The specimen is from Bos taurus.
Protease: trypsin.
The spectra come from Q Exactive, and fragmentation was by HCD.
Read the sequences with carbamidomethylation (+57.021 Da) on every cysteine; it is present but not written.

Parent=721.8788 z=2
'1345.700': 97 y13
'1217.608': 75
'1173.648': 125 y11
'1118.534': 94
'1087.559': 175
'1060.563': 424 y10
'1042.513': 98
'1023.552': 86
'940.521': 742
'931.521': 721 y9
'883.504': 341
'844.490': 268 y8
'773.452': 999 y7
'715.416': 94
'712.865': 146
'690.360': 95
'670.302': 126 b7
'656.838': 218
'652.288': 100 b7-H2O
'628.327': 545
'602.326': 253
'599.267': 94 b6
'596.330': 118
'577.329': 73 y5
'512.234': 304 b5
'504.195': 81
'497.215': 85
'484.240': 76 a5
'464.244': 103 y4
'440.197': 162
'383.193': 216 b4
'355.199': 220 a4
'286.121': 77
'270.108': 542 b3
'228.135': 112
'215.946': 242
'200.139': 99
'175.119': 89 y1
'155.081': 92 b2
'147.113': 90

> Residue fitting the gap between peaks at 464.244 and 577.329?
The residue matching the gap of 113.085 is leucine or isoleucine (L/I), residue mass 113.084.

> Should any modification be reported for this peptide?
Negative.

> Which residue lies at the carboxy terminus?
That is arginine (R).

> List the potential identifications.
PGDLESAPVLTTSR - confident

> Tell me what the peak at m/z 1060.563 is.
You are looking at y10 at m/z 1060.563, which corresponds to the last 10 residues (ESAPVLTTSR), charge 1+.

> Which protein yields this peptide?
Cation-independent mannose-6-phosphate receptor (IGF2R, P08169), residues 597 to 610.